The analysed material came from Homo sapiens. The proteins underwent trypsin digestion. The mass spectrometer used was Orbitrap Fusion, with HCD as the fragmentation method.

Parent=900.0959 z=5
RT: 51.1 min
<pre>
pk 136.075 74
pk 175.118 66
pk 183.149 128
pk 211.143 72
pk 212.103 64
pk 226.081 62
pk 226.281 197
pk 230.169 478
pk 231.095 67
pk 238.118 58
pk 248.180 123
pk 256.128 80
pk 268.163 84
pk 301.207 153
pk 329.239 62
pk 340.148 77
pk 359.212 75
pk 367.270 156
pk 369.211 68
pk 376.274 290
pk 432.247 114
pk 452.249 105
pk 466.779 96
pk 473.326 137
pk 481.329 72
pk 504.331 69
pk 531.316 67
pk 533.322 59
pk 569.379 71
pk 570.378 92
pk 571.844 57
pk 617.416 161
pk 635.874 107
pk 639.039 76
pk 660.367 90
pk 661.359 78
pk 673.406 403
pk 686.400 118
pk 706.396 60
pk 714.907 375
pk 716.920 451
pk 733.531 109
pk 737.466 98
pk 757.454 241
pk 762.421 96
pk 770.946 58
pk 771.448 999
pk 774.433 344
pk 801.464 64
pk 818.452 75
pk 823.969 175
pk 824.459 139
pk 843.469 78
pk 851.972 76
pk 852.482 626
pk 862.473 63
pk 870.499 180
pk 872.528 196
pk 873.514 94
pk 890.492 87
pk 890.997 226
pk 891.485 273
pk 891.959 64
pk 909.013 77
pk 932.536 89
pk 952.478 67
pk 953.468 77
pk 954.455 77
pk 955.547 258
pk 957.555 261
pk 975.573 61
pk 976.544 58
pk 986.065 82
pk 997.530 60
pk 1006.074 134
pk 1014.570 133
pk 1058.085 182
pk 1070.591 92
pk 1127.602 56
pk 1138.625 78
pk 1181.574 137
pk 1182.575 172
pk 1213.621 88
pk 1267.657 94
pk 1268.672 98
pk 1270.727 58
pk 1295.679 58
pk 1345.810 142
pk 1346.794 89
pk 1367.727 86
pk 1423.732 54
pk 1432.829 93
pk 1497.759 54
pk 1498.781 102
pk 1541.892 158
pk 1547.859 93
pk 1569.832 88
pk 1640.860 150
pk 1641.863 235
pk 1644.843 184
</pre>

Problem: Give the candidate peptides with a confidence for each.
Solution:
- (tmt)-ESEK(tmt)PLQTGLPTGLTENQSGGPLGVDSPSAELDK(tmt)K(tmt), high

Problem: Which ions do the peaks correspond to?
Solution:
376.274: y1
733.531: y2
367.270: y2^2+
481.329: y4^2+
1345.810: y8
673.406: y8^2+
1432.829: y9
716.920: y9^2+
1547.859: y10
774.433: y10^2+
823.969: y11^2+
852.482: y12^2+
909.013: y13^2+
957.555: y14^2+
986.065: y15^2+
1014.570: y16^2+
1058.085: y17^2+
359.212: b1
932.536: b4
466.779: b4^2+
571.844: b6^2+
1270.727: b7
635.874: b7^2+
686.400: b8^2+
714.907: b9^2+
1541.892: b10
771.448: b10^2+
870.499: b12^2+
955.547: b14^2+
1006.074: b15^2+
1070.591: b16^2+
1127.602: b17^2+
843.469: y12-18^2+
706.396: b9-17^2+
890.492: b13-17^2+
183.149: internal PL-28
211.143: internal PL
212.103: internal GGP
231.095: internal TE
238.118: internal PTG-18
256.128: internal PTG
268.163: internal GLP
369.211: internal TGLP
230.169: tag ion